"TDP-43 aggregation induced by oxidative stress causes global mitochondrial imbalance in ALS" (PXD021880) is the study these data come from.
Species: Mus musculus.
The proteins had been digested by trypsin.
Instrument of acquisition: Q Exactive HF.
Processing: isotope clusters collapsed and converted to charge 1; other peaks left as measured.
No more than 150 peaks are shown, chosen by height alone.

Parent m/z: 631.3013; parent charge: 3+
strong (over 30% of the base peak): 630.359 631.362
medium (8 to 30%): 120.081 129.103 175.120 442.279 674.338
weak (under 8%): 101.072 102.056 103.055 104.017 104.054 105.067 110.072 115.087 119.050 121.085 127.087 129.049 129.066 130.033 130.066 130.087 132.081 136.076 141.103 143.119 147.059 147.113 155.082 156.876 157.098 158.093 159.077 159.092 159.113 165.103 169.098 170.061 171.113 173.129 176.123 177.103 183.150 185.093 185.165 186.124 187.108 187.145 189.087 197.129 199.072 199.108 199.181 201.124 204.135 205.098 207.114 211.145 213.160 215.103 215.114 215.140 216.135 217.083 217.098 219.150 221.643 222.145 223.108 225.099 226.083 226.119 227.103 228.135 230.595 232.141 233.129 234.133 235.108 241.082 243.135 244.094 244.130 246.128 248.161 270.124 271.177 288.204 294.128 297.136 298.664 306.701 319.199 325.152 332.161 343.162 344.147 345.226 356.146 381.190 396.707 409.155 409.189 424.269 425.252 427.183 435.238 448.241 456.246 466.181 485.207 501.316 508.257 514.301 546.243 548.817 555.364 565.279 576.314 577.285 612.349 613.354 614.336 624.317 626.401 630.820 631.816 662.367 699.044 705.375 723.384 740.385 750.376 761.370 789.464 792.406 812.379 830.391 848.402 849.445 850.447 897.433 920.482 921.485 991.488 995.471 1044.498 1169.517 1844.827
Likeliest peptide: SKGFGFVC[Propionamide]FSSPEEATK [probable]
PTMs: propionamide on C8; Calculated monoisotopic mass: 1890.8822 Da; Error: -0.1 ppm; Explained intensity: 20%; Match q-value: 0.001
Peak annotations: 102.056: immonium E, 120.081: immonium F, 121.085: immonium F M+1, 129.103: y1-H2O+, 130.087: y1-NH3+, 147.113: y1+, 199.108: b2-NH3+, 216.135: b2+, 248.161: y2+, 319.199: y3+, 356.146: internal PEE, 381.190: y7++, 409.155: internal C[Propionamide]FS, 409.189: internal GFGF, 427.183: internal PEEA, 448.241: y4+, 577.285: y5+, 624.317: b6+, 674.338: y6+, 705.375: b7-H2O+, 723.384: b7+, 761.370: y7+, 830.391: y8-H2O+, 848.402: y8+, 897.433: b8+, 995.471: y9+, 1044.498: b9+, 1169.517: y10+